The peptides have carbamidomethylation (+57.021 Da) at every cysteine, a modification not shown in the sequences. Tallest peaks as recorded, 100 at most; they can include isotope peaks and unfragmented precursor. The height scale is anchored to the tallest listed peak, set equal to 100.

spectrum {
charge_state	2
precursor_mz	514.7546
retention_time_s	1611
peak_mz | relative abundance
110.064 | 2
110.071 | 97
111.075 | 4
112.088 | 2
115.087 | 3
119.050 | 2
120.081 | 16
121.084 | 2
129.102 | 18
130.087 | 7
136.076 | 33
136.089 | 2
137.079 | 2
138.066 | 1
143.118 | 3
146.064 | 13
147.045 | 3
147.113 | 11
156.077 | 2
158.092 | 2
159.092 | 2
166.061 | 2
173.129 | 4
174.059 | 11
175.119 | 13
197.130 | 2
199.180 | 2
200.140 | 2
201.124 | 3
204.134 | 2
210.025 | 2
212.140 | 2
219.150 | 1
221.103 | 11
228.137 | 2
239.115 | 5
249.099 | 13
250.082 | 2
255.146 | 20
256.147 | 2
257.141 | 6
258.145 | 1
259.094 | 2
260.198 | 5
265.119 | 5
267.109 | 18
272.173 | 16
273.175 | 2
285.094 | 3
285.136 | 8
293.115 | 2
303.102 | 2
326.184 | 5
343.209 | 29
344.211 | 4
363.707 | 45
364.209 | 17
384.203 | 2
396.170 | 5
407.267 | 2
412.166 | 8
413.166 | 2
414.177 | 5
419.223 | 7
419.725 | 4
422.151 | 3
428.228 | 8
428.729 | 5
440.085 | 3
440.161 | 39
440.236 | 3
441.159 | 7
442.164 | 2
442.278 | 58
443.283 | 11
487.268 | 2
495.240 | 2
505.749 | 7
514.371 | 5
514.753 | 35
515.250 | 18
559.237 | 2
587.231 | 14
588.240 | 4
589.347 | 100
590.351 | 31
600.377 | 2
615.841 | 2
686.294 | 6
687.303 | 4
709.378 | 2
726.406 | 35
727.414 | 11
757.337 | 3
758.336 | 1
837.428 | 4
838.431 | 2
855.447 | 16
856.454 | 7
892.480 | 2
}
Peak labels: H immonium (110.071); H immonium 13C (111.075); R-17 immonium (112.088); F immonium (120.081); F immonium 13C (121.084); a1 (146.064); y1-17 (158.092); b1 (174.059); y1 (175.119); internal EH-28 (239.115); internal EH-18 (249.099); y2-17 (255.146); y2-17 13C (256.147); internal HF-28 (257.141); internal HF-28 13C (258.145); internal EH (267.109); y2 (272.173); y2 13C (273.175); b2-18 (285.094); internal HF (285.136); b2 (303.102); y3-17 (326.184); y3 (343.209); y3 13C (344.211); y6^2 (363.707); y6^2 13C (364.209); internal HFV (384.203); internal EHF-18 (396.170); a3 (412.166); a3 13C (413.166); internal EHF (414.177); y7-18^2 (419.223); y7-18^2 13C (419.725); b3-18 (422.151); y7^2 (428.228); y7^2 13C (428.729); b3 (440.161); y4 (442.278); y4 13C (443.283); prec-18^2 (505.749); prec^2 (514.753); prec^2 13C (515.250); a4 (559.237); b4 (587.231); b4 13C (588.240); y5 (589.347); y5 13C (590.351); b5 (686.294); b5 13C (687.303); y6-17 (709.378); y6 (726.406); y6 13C (727.414); b6 (757.337); b6 13C (758.336); y7 (855.447); y7 13C (856.454)
Possible identities:
- (+42.01)-MEHFVAPR 0.99
Formula: C46H69N13O12S
Precursor error: +3.6 ppm
Intensity explained: 82%
Bonds covered: 7 of 7
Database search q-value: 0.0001
Precursor neutral mass: 1027.495 Da

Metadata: Conditions of this sample: organism: Plasmodium falciparum; strain: NF54; extract: streptavidin pull-down of biotinylated proteins; method: nanoLC-MS/MS Orbitrap Exploris 480 DDA positive mode. enzyme=trypsin. Fragmentation mode: HCD.